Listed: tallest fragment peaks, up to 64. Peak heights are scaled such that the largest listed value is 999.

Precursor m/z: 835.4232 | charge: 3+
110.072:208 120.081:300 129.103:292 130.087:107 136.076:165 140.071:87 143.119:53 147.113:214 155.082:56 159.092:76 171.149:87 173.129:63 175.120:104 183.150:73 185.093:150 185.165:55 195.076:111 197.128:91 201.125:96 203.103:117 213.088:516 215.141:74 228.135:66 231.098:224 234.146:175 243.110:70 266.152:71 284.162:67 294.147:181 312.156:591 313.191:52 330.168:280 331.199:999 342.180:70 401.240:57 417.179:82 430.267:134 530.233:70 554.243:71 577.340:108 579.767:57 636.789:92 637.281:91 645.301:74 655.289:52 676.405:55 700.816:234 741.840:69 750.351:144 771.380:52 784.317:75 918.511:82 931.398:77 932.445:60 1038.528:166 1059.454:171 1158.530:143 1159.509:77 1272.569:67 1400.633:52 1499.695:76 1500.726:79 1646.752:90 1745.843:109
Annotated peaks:
- imm. H, 110.072
- imm. F, 120.081
- y1-H2O, 129.103
- y1-NH3, 130.087
- y1, 147.113
- int. PG, 155.082
- int. TV-CO, 173.129
- int. PS, 185.093
- int. VP, 197.128
- int. TV, 201.125
- a2, 203.103
- b2-H2O, 213.088
- int. QV, 228.135
- b2, 231.098
- y2, 234.146
- int. NQ, 243.110
- int. VPS-H2O, 266.152
- int. VPS, 284.162
- b3-H2O, 312.156
- y3-H2O, 313.191
- b3, 330.168
- y3, 331.199
- int. QVN, 342.180
- int. PGFD, 417.179
- y4, 430.267
- int. PGFDH, 554.243
- y5, 577.340
- int. PGFDHT, 655.289
- y6, 676.405
- y8, 918.511
- y18++, 1038.528
Ranked matches: {"ETVVPGFDHTEFQVNQVFVPSK": 0.90}
Modifications: none
Elemental formula: C115H170N28O35
Calculated monoisotopic mass: 2503.2383 Da
Precursor mass error: +3.8 ppm
Backbone bonds with an ion: 10 of 21
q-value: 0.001
Stretches of unproven order: E1-T2, P5-V14, N15-Q16

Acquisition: Protease: trypsin. Peptides were fragmented with HCD.